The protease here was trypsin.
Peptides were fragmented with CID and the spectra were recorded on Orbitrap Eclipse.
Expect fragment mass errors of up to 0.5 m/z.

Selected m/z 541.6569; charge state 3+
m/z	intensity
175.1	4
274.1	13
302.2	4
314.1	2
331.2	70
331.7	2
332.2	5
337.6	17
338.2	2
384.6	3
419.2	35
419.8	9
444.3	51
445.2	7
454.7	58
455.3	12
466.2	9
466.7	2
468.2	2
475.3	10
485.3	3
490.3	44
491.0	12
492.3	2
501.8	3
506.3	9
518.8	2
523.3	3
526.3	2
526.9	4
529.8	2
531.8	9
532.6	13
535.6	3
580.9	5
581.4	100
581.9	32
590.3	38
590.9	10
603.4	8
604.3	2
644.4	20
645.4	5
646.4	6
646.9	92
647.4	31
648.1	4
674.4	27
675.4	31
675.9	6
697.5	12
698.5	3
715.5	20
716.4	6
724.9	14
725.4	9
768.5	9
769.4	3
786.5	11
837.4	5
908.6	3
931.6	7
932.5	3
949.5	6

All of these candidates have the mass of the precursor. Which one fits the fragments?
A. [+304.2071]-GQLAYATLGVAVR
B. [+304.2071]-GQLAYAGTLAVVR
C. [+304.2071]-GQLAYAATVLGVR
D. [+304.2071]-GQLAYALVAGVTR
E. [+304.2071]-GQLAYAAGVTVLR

It's C: [+304.2071]-GQLAYAATVLGVR. b and y ions matched in the spectrum: 12 for A, 12 for B, 14 for C, 11 for D and 11 for E.

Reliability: high, 99%
Annotation:
* 175.1 = y1+ +R
* 274.1 = y2+ +V
* 331.2 = y3+ +G
* 444.3 = y4+ +L
* 644.4 = y6+ +TV
* 715.5 = y7+ +A
* 786.5 = y8+ +A
* 949.5 = y9+ +Y
* 475.3 = y9++
* 603.4 = b3+ +[+304.2071]-GQL
* 674.4 = b4+ +A
* 837.4 = b5+ +Y
* 419.2 = b5++
* 908.6 = b6+ +A
* 454.7 = b6++
* 590.3 = b9++ +ATV
* 646.9 = b10++ +L
* 675.4 = b11++ +G
* 724.9 = b12++ +V
* 768.5 = y8-H2O+
* 931.6 = y9-H2O+
* 466.2 = y9-H2O++
* 531.8 = b8-H2O++
* 581.4 = b9-H2O++
* 490.3 = b2+ or b7++
* 445.2 = y4+ 13C
* 604.3 = b3+ 13C
* 645.4 = y6+ 13C
* 716.4 = y7+ 13C
* 769.4 = y8-H2O+ 13C